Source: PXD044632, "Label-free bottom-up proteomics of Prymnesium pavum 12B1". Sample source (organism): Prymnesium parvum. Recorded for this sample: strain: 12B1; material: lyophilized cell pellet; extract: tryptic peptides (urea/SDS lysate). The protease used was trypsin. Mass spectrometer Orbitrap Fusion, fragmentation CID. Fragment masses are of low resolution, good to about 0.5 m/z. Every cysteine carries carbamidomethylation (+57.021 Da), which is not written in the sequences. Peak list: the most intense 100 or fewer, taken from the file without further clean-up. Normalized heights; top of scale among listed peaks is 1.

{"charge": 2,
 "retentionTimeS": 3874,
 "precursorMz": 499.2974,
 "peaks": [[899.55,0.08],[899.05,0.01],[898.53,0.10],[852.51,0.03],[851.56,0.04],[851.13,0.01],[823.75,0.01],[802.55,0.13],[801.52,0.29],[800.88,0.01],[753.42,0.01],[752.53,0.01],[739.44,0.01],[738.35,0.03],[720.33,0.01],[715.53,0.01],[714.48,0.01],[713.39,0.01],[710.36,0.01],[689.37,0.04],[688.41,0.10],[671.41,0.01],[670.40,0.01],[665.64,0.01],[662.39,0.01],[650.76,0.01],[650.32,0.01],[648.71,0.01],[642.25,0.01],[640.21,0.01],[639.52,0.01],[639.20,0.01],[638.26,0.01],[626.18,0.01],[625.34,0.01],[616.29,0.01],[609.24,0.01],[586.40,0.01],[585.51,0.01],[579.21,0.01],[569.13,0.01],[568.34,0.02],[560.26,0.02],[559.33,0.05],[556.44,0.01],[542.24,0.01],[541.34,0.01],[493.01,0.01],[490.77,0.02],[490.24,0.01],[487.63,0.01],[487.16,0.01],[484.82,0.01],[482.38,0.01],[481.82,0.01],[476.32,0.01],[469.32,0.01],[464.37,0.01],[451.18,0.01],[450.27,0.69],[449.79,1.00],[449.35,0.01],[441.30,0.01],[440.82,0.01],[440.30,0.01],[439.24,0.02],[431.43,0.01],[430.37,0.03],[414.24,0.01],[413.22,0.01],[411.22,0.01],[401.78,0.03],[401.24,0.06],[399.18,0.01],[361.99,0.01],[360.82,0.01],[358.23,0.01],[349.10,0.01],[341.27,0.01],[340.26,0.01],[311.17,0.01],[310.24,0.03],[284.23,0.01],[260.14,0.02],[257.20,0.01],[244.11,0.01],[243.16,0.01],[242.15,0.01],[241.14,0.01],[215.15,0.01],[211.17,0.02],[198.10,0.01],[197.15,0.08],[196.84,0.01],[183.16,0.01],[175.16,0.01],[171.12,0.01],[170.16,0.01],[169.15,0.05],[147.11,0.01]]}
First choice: VPLEEGIIK
Certainty: very strong, 99%
Close rivals: none found
PTMs: none | Calculated monoisotopic mass: 996.5855 Da | Cleavages seen: 7 of 8 | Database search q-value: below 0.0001 | From protein: NAD-dependent epimerase/dehydratase domain-containing protein (AB1Y20_006443, A0AB34J0P3) | Protein's organism: Prymnesium parvum | Residues the ladder does not order: G6-I7
Peak assignments:
449.79: y8²⁺
801.52: y7
802.55: y7+i
898.53: y8
688.41: y6
197.15: b2
401.24: y7²⁺
559.33: y5
169.15: a2
689.37: y6+i
851.56: b8
430.37: y4
738.35: b7
310.24: b3
260.14: y2
560.26: y5+i
439.24: b4
739.44: b7+i
440.30: b4+i
431.43: y4+i